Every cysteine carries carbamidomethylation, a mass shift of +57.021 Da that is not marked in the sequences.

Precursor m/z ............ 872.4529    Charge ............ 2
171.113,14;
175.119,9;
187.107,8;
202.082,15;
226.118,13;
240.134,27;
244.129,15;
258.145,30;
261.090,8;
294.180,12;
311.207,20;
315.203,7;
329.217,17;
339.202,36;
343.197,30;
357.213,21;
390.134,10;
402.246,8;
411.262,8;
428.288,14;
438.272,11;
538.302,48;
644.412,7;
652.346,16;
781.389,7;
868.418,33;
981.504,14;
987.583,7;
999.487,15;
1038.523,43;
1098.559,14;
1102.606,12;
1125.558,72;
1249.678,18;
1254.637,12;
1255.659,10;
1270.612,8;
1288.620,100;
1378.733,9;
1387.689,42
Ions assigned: 171.113 (b2) | 187.107 (SV internal) | 226.118 (GSV-H2O internal) | 240.134 (b3-H2O) | 244.129 (GSV internal) | 258.145 (b3) | 294.180 (y2) | 329.217 (a4) | 339.202 (b4-H2O) | 343.197 (GSVV internal) | 357.213 (b4) | 438.272 (b5-H2O) | 538.302 (y4) | 652.346 (y5) | 781.389 (y6) | 868.418 (y7) | 981.504 (y8) | 1038.523 (y9) | 1125.558 (y10) | 1270.612 (y11-H2O) | 1288.620 (y11) | 1387.689 (y12)
Assignment: IGSVVYSGISENPFFK - 99%
Modified residues: none
Elemental formula: C82H122N18O24
Calculated monoisotopic mass: 1742.8879 Da
Mass error: +1.9 ppm
Explained intensity: 75%
Backbone bonds with an ion: 12 of 15
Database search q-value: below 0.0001
Protein: Cell shape-determining protein MreC (aq_847, O67014)
Protein positions: 228-243

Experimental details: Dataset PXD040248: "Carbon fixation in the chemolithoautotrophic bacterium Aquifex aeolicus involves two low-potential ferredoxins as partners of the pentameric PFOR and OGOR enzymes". Species of origin: Aquifex aeolicus. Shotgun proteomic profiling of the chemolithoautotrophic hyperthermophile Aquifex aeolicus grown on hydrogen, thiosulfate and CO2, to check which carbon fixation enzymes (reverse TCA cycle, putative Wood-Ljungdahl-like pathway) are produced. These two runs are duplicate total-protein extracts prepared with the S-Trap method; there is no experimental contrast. Sample details: strain: VF5; material: cells; medium: SME mineral medium with thiosulfate under H2/CO2; time: late exponential phase; extract: total protein extract (5% SDS), S-Trap digestion. The proteins underwent trypsin digestion. Spectra were recorded on Q Exactive using HCD fragmentation.